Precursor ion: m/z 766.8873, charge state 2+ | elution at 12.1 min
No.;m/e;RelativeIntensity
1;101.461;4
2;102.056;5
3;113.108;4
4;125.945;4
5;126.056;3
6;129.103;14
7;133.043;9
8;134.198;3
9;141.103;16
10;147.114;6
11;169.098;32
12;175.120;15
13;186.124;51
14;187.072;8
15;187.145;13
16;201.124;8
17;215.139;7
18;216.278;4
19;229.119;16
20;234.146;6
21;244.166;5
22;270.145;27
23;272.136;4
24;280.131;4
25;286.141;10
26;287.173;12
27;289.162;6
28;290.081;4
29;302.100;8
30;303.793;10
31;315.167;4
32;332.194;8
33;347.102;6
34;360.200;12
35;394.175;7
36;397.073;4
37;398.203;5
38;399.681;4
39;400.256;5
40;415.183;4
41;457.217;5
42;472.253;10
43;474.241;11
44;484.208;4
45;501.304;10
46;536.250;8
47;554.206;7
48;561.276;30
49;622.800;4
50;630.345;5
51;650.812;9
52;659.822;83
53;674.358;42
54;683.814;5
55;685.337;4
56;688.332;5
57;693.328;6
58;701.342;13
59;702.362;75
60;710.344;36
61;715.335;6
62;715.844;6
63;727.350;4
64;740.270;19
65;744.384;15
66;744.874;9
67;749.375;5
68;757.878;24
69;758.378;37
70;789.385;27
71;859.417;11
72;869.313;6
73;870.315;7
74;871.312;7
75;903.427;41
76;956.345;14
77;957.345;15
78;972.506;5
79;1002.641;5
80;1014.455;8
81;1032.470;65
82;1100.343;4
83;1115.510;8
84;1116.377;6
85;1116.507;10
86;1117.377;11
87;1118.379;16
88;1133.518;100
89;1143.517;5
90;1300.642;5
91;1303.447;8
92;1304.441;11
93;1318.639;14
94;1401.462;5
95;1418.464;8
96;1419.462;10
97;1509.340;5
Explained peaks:
102.056: immonium E
175.120: y1
187.145: a2
201.124: int LS
215.139: b2
229.119: int DL
272.136: y2-NH3
287.173: int TK[+57.0215]
289.162: y2
315.167: int LSN
360.200: y3
400.256: b3
457.217: y4-NH3
474.241: y4
501.304: b4
561.276: y5
630.345: b5
650.812: y11-H2O++
659.822: y11++
674.358: y6
701.342: y12-H2O++
710.344: y12++
744.384: b6
757.878: p-H2O++
758.378: p-NH3++
789.385: y7
859.417: b7
903.427: y8
972.506: b8
1014.455: y9-H2O
1032.470: y9
1115.510: y10-H2O
1116.507: y10-H2O M+1
1133.518: y10
1318.639: y11
ID: LTK[+57.0215]TENDLSNANR
Reliability: probable, 90%
PTMs: carbamidomethylation on K3
Molecular formula: C61H105N21O25
Theoretical neutral mass: 1531.7590 Da
Error: +0.7 ppm
Explained intensity: 55%
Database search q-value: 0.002
From protein: Major antigen-like (LOC116302485, A0A6P8ILG1)
Precursor neutral mass: 1531.760 Da
Order taken from the database: none

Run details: Taxonomy: Actinia fragacea. Experimental condition: extract: SDT buffer protein extract, trypsin digest. Enzyme: trypsin. The fragmentation method was HCD, and the measurements were made on Q Exactive HF.